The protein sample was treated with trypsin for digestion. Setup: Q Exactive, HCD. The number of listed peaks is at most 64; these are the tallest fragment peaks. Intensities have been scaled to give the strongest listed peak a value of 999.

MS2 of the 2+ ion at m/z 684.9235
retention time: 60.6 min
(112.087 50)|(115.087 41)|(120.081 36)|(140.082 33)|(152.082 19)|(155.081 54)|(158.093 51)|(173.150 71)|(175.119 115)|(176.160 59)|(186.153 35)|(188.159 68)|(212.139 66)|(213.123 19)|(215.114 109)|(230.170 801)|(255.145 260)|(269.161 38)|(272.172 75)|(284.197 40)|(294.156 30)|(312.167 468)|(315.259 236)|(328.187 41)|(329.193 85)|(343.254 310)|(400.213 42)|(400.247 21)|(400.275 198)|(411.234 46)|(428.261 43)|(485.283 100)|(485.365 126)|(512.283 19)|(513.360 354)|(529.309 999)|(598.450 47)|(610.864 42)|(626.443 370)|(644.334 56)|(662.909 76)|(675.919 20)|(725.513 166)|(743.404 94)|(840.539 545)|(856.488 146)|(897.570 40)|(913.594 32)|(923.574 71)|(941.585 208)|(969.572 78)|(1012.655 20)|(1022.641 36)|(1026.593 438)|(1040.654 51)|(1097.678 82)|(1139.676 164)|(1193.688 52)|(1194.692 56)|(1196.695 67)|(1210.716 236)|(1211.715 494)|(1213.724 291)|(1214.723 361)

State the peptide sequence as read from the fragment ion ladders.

The precursor is at m/z 684.9235, its charge is 2+, and its neutral mass is 1367.832 Da.

From a start of water plus a proton (19.018), the y ions read from the C-terminal end:
y1 175.119: +156.101 = R
y2 272.172: +97.053 = P
y3 329.193: +57.021 = G
y4 428.261: +99.068 = V
y5 529.309: +101.048 = T
y6 644.334: +115.025 = D
y7 743.404: +99.070 = V
y8 856.488: +113.084 = L/I
y9 969.572: +113.084 = L/I
y10 1026.593: +57.021 = G
Step from the last y ion to MH+: 342.25 = L/I with the terminal +229.16

From a start of one proton (1.007), the b ions read from the N-terminal end:
b1 343.254: +342.247 = L/I with the terminal +229.16
b2 400.275: +57.021 = G
b3 513.360: +113.085 = L/I
b4 626.443: +113.083 = L/I
b5 725.513: +99.070 = V
b6 840.539: +115.026 = D
b7 941.585: +101.046 = T
b8 1040.654: +99.069 = V
b9 1097.678: +57.024 = G
Between the last b ion and the whole peptide (MH+ - H2O): 253.15 = a gap consistent with P + R

The peptide that matches is [TMT6plex]-LGLLVDTVGPR, with a calculated mass of 1367.834 Da. Caveat: nothing in these steps tells L from I.

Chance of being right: 0.99
Peaks accounted for: 529.309 is y5 | 230.170 is whole tag | 840.539 is b6 | 312.167 is y3-NH3 | 1026.593 is y10 | 626.443 is b4 | 513.360 is b3 | 343.254 is b1 | 255.145 is y2-NH3 | 315.259 is a1 | 941.585 is b7 | 400.275 is b2 | 725.513 is b5 | 856.488 is y8 | 485.365 is a3 | 175.119 is y1 | 743.404 is y7 | 329.193 is y3 | 1097.678 is b9 | 969.572 is y9 | 272.172 is y2 | 923.574 is b7-H2O | 644.334 is y6 | 155.081 is int GP | 158.093 is y1-NH3 | 1040.654 is b8 | 112.087 is imm(R-NH3) | 598.450 is a4 | 411.234 is y4-NH3 | 428.261 is y4 | 328.187 is int LVD | 284.197 is int GLL | 1022.641 is b8-H2O | 913.594 is a7 | 675.919 is precursor-H2O++ | 1012.655 is a8 | 512.283 is y5-NH3